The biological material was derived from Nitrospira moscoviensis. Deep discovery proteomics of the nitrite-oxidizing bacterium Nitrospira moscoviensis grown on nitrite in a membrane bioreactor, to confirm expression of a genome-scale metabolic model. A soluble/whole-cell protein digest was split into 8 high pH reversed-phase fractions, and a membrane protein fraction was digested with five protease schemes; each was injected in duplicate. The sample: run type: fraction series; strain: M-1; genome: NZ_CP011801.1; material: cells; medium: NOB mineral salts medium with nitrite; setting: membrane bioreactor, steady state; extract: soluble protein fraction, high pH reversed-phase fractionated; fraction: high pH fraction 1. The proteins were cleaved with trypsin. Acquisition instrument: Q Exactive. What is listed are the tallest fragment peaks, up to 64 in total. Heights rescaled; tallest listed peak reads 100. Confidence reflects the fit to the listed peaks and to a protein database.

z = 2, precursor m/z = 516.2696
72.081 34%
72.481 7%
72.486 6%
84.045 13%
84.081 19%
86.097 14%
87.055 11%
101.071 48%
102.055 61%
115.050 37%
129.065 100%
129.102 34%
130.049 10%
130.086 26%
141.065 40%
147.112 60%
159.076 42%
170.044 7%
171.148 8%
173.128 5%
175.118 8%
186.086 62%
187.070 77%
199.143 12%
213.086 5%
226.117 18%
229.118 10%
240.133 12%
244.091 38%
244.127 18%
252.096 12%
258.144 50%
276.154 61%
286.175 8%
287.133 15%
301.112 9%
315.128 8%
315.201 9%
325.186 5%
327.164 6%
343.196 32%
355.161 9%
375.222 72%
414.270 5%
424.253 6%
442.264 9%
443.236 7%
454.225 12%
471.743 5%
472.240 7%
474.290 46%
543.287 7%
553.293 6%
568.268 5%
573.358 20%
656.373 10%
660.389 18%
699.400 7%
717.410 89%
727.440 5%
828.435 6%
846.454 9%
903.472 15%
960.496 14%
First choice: AGGEGSVVVEK
How sure: very strong, 99%
Calculated mass: 1030.5295 Da
Precursor error: -4.7 ppm
Backbone bonds with an ion: 10 of 10
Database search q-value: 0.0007
Protein: Chaperonin GroEL (groEL, A0A0K2G9S5)
Residues: 456-466
Observed mass: 1030.525 Da
Identified fragments: 147.112 y1; 276.154 y2; 375.222 y3; 474.290 y4; 573.358 y5; 660.389 y6; 717.410 y7; 846.454 y8; 903.472 y9; 960.496 y10; 129.065 b2; 186.086 b3; 315.128 b4; 129.102 y1-H2O; 130.086 y1-NH3; 258.144 y2-H2O; 699.400 y7-H2O; 828.435 y8-H2O; 443.236 y9-H2O^2; 471.743 y10-H2O^2; 472.240 y10-NH3^2; 101.071 a2; 287.133 a4; 87.055 int(GG-CO); 115.050 int(GG); 159.076 int(GE-CO); 171.148 int(VV-CO); 187.070 int(GE); 199.143 int(VV); 226.117 int(GSV-H2O); 229.118 int(VE); 244.091 int(GGE); 244.127 int(GSV); 286.175 int(SVV); 301.112 int(GGEG); 343.196 int(GSVV); 72.081 imm. V; 84.045 imm. E-H2O; 84.081 imm. K-NH3; 102.055 imm. E